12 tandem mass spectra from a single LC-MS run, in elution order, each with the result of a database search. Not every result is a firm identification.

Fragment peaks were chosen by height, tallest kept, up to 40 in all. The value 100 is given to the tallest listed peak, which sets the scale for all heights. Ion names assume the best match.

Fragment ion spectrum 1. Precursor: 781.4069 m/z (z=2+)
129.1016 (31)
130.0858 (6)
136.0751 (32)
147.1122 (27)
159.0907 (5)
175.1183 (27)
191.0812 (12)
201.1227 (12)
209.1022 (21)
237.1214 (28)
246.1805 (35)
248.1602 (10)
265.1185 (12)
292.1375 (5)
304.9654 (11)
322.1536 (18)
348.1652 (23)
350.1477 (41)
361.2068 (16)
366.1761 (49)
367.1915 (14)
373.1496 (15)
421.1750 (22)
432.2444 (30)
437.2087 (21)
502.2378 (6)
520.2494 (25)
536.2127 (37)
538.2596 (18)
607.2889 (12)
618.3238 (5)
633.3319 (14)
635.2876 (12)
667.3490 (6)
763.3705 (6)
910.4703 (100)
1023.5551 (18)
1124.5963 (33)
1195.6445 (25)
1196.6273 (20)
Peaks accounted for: 175.1183 (y1) | 910.4703 (y8) | 1023.5551 (y9) | 1124.5963 (y10) | 1195.6445 (y11) | 366.1761 (b3) | 437.2087 (b4) | 538.2596 (b5) | 667.3490 (y6-NH3) | 348.1652 (b3-H2O) | 520.2494 (b5-H2O) | 633.3319 (b6-H2O) | 201.1227 (a2) | 209.1022 (internal HA)
Matches:
1) EVHATIPETGLTHR selected as M+1 (90%)
Modified residues: none
Formula: C67H109N21O22
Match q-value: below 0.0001

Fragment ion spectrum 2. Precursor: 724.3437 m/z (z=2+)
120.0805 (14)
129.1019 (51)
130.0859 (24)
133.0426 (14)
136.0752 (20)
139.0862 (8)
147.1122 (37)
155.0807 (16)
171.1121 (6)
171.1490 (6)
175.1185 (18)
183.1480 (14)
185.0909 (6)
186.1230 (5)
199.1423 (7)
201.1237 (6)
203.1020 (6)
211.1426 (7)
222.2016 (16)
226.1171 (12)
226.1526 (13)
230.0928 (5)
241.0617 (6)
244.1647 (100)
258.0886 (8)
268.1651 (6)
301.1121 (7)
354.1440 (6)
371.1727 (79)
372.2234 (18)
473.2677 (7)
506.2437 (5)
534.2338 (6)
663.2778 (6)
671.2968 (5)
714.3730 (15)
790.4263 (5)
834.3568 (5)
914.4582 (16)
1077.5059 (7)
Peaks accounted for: 147.1122 (y1) | 244.1647 (y2) | 714.3730 (y7) | 914.4582 (y9) | 1077.5059 (y10) | 258.0886 (b2) | 371.1727 (b3) | 534.2338 (b4) | 663.2778 (b5) | 129.1019 (y1-H2O) | 130.0859 (y1-NH3) | 226.1526 (y2-H2O) | 133.0426 (a1) | 230.0928 (a2) | 506.2437 (a4) | 171.1121 (internal AV) | 183.1480 (internal PL-CO) | 211.1426 (internal PL) | 268.1651 (internal AVP) | 301.1121 (internal N[Deamidated]GQ) | 136.0752 (immonium Y)
Matches:
1) C[Carbamidomethyl]PLYEAN[Deamidated]GQAVPK (98%)
Modified residues: carbamidomethylation on C1 and deamidation on N7
Formula: C63H98N16O21S

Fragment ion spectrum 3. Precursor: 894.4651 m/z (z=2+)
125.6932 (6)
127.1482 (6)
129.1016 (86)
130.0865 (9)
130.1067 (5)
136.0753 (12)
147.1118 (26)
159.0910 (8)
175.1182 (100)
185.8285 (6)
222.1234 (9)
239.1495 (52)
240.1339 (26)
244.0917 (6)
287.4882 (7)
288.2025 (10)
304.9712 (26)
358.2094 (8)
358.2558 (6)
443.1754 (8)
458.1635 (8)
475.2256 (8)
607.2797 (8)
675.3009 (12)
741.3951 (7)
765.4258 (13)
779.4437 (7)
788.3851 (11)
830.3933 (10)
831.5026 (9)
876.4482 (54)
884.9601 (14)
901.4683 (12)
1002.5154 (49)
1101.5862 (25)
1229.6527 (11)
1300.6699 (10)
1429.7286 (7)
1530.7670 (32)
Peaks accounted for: 175.1182 (y1) | 475.2256 (y4) | 675.3009 (y6) | 788.3851 (y7) | 901.4683 (y8) | 1002.5154 (y9) | 1101.5862 (y10) | 1229.6527 (y11) | 1300.6699 (y12) | 1429.7286 (y13) | 1530.7670 (y14) | 358.2094 (b3) | 239.1495 (b2-H2O) | 240.1339 (b2-NH3) | 884.9601 (prec-H2O²⁺)
Matches:
1) QKTEAQVTLLAEQGDR selected as M+1 (99%)
Modified residues: none
Formula: C74H127N23O28
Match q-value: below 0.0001

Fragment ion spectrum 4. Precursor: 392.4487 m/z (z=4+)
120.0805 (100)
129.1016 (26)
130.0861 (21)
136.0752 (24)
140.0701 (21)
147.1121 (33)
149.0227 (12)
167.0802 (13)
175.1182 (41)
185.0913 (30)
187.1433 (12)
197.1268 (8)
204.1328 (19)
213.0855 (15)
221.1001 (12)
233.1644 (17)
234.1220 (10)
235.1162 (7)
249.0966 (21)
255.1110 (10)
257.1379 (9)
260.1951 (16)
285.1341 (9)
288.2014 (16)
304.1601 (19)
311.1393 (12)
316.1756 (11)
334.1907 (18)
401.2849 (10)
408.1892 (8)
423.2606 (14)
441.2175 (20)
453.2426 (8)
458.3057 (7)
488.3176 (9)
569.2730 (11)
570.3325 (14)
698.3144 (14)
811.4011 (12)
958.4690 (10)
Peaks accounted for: 175.1182 (y1) | 304.1601 (y2) | 441.2175 (y3) | 569.2730 (y4) | 698.3144 (y5) | 811.4011 (y6) | 958.4690 (y7) | 213.0855 (b2-NH3) | 453.2426 (b4-H2O) | 120.0805 (immonium F)
Matches:
1) QTLQHFLEQHER selected as M+1 (99%)
Modified residues: none
Formula: C68H104N22O21
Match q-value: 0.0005

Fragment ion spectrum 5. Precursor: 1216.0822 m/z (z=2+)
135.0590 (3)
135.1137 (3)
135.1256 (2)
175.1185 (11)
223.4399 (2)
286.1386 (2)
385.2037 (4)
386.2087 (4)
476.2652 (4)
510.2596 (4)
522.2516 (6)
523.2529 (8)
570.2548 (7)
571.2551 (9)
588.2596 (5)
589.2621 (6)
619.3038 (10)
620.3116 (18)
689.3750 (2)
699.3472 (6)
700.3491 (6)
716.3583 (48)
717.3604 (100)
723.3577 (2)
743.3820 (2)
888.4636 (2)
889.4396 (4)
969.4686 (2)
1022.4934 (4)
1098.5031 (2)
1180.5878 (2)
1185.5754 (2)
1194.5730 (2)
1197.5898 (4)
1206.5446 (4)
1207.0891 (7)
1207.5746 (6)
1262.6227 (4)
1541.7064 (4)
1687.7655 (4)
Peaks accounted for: 175.1185 (y1) | 510.2596 (y4) | 889.4396 (y7) | 1687.7655 (y14) | 1022.4934 (y17²⁺) | 743.3820 (b6) | 969.4686 (b8) | 1098.5031 (b9) | 1197.5898 (b10) | 1541.7064 (b13)
Matches:
1) WAETVRPEEVSQEHIETAYR selected as M+1 (90%)
Modified residues: none
Formula: C106H160N30O36
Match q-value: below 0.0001

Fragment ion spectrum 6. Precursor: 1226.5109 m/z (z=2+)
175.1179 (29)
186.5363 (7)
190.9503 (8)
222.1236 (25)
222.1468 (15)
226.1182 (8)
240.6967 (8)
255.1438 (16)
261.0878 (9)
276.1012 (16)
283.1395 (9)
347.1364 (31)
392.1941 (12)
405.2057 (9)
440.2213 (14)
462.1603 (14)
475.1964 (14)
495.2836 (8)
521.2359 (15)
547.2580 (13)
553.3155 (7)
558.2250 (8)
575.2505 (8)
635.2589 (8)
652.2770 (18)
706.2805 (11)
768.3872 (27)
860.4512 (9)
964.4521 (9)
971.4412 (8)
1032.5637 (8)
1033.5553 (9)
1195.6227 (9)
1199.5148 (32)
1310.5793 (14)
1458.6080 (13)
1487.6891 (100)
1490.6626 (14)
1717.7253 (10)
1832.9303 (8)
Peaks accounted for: 255.1438 (y2) | 440.2213 (y4) | 553.3155 (y5) | 768.3872 (y8) | 1199.5148 (y13) | 1458.6080 (y15) | 1717.7253 (y17) | 276.1012 (b2) | 347.1364 (b3) | 475.1964 (b4) | 1310.5793 (y14-NH3) | 283.1395 (b3-CH4SO)
Matches:
1) M[Oxidation]QAQMQMQMQGGDSDSGALGQHV selected as M+1 (90%)
Modified residues: oxidation on M1
Formula: C95H155N31O37S4
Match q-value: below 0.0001

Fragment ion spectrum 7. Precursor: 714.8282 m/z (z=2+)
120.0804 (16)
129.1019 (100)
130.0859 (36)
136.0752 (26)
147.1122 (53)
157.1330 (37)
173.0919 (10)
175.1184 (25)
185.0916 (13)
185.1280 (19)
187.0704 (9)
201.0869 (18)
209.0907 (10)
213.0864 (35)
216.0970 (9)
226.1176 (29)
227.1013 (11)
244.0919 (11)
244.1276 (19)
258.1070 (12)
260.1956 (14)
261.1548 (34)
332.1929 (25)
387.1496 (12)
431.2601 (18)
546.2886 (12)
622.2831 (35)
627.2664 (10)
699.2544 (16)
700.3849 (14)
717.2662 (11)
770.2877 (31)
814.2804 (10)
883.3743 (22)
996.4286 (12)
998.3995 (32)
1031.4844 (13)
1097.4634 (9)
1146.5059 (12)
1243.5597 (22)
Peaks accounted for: 147.1122 (y1) | 261.1548 (y2) | 332.1929 (y3) | 431.2601 (y4) | 546.2886 (y5) | 185.1280 (b2) | 699.2544 (b6) | 770.2877 (b7) | 883.3743 (b8) | 998.3995 (b9) | 1097.4634 (b10) | 129.1019 (y1-H2O) | 130.0859 (y1-NH3) | 244.1276 (y2-NH3) | 157.1330 (a2) | 187.0704 (internal DA) | 136.0752 (immonium Y)
Matches:
1) LAPDYDALDVANK plus an aluminium ion in place of three protons (+23.958 Da), site not determined (90%)

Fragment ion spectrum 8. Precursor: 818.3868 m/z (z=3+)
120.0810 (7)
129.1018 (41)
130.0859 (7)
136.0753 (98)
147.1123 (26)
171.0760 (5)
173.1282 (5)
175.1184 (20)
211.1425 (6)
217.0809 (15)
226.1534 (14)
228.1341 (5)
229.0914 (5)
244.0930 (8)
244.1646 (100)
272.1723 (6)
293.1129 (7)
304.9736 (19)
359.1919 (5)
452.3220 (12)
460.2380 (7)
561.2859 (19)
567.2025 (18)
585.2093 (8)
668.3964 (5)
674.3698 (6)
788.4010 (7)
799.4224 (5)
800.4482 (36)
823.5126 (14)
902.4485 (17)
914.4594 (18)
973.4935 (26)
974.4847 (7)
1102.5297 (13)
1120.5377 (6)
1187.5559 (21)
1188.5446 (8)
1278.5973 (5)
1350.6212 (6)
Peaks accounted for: 147.1123 (y1) | 244.1646 (y2) | 359.1919 (y3) | 460.2380 (y4) | 561.2859 (y5) | 674.3698 (y6) | 788.4010 (y7) | 902.4485 (y8) | 973.4935 (y9) | 1102.5297 (y10) | 226.1534 (b2) | 452.3220 (b4) | 668.3964 (b6) | 914.4594 (b8) | 1187.5559 (b11) | 1350.6212 (b12) | 129.1018 (y1-H2O) | 130.0859 (y1-NH3) | 211.1425 (internal PL) | 217.0809 (internal TD) | 228.1341 (internal NL) | 229.0914 (internal NN) | 293.1129 (internal YE) | 136.0753 (immonium Y)
Matches:
1) KPLLTDMDTN[Deamidated]GYEANNLTTDPK selected as M+1 (90%)
Modified residues: deamidation on N10
Formula: C104H166N26O40S

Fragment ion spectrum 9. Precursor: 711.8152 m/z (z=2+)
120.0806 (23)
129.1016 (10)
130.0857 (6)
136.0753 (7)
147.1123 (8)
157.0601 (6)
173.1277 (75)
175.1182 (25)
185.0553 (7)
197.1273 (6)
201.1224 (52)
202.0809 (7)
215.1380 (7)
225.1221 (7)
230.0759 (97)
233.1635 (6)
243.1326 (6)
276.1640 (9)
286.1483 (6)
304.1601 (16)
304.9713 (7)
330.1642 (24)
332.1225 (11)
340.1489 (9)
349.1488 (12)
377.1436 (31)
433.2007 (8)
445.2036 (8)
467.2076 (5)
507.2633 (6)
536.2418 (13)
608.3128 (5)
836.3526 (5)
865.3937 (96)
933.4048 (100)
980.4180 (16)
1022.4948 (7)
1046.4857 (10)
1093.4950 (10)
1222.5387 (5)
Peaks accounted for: 175.1182 (y1) | 276.1640 (y2) | 536.2418 (y4) | 836.3526 (y7) | 933.4048 (y8) | 467.2076 (y8²⁺) | 1046.4857 (y9) | 230.0759 (b2) | 377.1436 (b3) | 202.0809 (a2) | 349.1488 (a3) | 120.0806 (immonium F)
Matches:
1) NN[Deamidated]FLPNADMETR (65%)
2) N[Deamidated]NFLPNADMETR (35%)
The fragments leave the site open.

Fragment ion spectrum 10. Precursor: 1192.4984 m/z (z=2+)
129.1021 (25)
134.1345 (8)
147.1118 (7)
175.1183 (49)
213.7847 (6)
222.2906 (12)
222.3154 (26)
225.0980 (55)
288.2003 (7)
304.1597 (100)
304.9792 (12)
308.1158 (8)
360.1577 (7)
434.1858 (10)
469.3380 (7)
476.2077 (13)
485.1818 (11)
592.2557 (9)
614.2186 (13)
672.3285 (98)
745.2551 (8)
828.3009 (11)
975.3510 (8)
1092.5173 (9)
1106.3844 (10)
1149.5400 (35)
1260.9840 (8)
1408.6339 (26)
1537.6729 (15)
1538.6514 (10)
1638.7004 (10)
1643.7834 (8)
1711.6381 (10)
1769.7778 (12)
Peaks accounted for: 175.1183 (y1) | 304.1597 (y2) | 476.2077 (y4) | 672.3285 (y6) | 1092.5173 (y10) | 1149.5400 (y11) | 1408.6339 (y13) | 1537.6729 (y14) | 1638.7004 (y15) | 1769.7778 (y16) | 225.0980 (b2) | 485.1818 (b4) | 614.2186 (b5) | 745.2551 (b6) | 975.3510 (b8) | 1106.3844 (b9) | 1711.6381 (b15) | 828.3009 (b7-H2O)
Matches:
1) HSMEEMTEMQGGSYLPVGDER selected as M+1 (99%)
Modified residues: none
Formula: C97H151N27O37S3
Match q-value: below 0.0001

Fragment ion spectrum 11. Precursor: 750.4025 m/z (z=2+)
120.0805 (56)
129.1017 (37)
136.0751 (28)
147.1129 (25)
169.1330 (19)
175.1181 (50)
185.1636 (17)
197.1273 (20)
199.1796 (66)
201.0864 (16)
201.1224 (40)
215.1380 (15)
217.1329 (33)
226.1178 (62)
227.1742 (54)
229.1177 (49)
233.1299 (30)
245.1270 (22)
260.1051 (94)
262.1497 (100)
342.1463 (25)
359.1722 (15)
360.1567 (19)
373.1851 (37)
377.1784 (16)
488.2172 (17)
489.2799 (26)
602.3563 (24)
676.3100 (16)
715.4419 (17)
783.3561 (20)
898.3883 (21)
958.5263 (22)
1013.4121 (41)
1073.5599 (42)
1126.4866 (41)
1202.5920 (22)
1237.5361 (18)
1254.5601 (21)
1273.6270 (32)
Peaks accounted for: 175.1181 (y1) | 489.2799 (y4) | 602.3563 (y5) | 715.4419 (y6) | 958.5263 (y8) | 1073.5599 (y9) | 1202.5920 (y10) | 1273.6270 (y11) | 227.1742 (b2) | 199.1796 (a2)
Matches:
1) LLAEN[Deamidated]NEIISNIR (98%)
Modified residues: deamidation on N5
Formula: C64H110N18O23
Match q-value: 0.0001

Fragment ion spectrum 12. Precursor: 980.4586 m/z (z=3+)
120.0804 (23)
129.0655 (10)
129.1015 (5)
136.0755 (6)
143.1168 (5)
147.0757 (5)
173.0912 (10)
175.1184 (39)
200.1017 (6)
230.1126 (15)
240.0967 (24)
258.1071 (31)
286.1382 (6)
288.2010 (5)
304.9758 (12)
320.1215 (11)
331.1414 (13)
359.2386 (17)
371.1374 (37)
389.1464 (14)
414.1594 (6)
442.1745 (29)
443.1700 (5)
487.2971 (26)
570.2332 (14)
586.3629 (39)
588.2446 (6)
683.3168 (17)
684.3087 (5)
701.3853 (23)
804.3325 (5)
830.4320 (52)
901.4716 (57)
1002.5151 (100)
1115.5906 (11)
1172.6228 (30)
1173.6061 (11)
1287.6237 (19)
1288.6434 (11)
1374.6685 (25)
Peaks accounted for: 175.1184 (y1) | 288.2010 (y2) | 359.2386 (y3) | 487.2971 (y4) | 586.3629 (y5) | 701.3853 (y6) | 830.4320 (y7) | 901.4716 (y8) | 1002.5151 (y9) | 1115.5906 (y10) | 1172.6228 (y11) | 1374.6685 (y13) | 258.1071 (b2) | 389.1464 (b3) | 588.2446 (b5) | 240.0967 (b2-H2O) | 371.1374 (b3-H2O) | 442.1745 (b4-H2O) | 570.2332 (b5-H2O) | 683.3168 (b6-H2O) | 230.1126 (a2) | 173.0912 (internal TA) | 200.1017 (internal AQ) | 286.1382 (internal DGL) | 320.1215 (internal FDG) | 331.1414 (internal QMA) | 120.0804 (immonium F)
Matches:
1) EQMAQLFDGLSDTQSDGLTAEDVQALR selected as M+1 (99%)
Modified residues: none
Formula: C122H196N34O48S
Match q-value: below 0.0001

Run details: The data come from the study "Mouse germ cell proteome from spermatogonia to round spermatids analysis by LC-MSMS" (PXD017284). The sample analysed here came from Mus musculus. The sample: material: male germ cells; fraction: fraction 1. Proteins were digested with trypsin. The fragmentation method was HCD, and the measurements were made on Q Exactive HF.